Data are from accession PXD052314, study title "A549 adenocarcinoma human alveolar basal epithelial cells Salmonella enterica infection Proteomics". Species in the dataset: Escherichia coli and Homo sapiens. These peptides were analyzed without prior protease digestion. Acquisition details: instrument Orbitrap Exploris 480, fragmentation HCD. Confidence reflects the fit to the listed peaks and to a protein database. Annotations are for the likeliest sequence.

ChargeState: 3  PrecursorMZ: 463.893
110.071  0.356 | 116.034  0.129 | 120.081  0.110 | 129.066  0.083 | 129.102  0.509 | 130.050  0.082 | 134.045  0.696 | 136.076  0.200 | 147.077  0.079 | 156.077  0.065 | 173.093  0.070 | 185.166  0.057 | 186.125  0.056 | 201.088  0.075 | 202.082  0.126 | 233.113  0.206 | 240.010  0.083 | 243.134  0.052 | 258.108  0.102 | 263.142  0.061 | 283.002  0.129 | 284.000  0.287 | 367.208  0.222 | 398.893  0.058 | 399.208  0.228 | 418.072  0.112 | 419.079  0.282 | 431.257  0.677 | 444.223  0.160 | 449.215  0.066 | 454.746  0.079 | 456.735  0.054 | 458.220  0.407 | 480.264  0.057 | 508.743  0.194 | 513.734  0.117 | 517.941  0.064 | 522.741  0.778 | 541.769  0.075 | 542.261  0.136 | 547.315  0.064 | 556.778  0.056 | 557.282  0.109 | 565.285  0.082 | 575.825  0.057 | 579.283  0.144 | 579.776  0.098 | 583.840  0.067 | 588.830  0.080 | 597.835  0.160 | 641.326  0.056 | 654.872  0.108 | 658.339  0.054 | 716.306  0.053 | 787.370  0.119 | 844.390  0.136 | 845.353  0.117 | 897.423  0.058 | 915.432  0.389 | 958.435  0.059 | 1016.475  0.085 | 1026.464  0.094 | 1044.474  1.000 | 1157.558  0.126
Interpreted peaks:
134.045,y1 +D
233.113,y2 +V
557.282,b5
787.370,b7 +TE
844.390,b8 +G
915.432,b9 +A
458.220,b9^2
1044.474,b10 +E
522.741,b10^2
1157.558,b11 +L
579.283,b11^2
116.034,y1-H2O
120.081,b3-H2O^2
897.423,b9-H2O
449.215,b9-H2O^2
1026.464,b10-H2O
513.734,b10-H2O^2
1016.475,a10
129.066,int(GA)
173.093,int(AE-CO)
186.125,int(KG)
201.088,int(AE)
243.134,int(EL)
258.108,int(EGA)
110.071,Imm-H
136.076,Imm-Y
Matches:
- AKGHYTEGAELVD [near certain]
Modifications: none
Chemical formula: C60H92N16O22
Theoretical neutral mass: 1388.6572 Da
Share of listed intensity explained: 54%
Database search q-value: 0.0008